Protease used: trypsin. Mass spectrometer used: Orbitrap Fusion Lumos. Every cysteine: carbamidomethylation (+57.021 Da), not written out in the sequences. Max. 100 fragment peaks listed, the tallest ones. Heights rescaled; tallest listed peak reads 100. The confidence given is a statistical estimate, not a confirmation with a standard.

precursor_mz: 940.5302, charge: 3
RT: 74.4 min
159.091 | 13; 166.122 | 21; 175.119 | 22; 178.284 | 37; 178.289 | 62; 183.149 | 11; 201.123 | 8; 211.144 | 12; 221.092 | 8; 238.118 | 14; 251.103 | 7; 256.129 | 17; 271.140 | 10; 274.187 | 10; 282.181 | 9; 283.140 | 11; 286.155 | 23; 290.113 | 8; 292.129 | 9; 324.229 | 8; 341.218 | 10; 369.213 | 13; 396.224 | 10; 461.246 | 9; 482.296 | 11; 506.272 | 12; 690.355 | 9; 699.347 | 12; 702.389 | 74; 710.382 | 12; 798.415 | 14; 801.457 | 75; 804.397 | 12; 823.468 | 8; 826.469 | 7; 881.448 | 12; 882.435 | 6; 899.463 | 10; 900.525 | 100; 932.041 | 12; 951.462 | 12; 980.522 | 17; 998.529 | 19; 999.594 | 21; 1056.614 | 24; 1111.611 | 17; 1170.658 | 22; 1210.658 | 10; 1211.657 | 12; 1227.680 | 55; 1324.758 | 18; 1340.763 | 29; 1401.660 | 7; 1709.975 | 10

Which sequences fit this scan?
VWLGENVTVLPGTIIGNGVVVGANSVVR, probability 99%

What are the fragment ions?
159.091 is W immonium, 175.119 is y1, 183.149 is int LP-CO, 201.123 is int VT, 211.144 is int LP, 238.118 is int PGT-H2O, 256.129 is int PGT, 271.140 is int NGV, 274.187 is y2, 286.155 is b2, 369.213 is int LPGT, 482.296 is int PGTII, 699.347 is b6, 702.389 is y7, 798.415 is b7, 801.457 is y8, 881.448 is b8-H2O, 882.435 is b8-NH3, 899.463 is b8, 900.525 is y9, 980.522 is b9-H2O, 998.529 is b9, 999.594 is y10, 1056.614 is y11, 1111.611 is b10, 1170.658 is y12, 1210.658 is y13-NH3, 1211.657 is y13-NH3 M+1, 1227.680 is y13, 1340.763 is y14

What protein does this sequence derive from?
Putative lipopolysaccharide biosynthesis O-acetyl transferase WbbJ (wbbJ, P37750), residues 139 to 166.

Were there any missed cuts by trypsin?
No, none.

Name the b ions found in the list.
b2, b6, b7, b8, b9 and b10.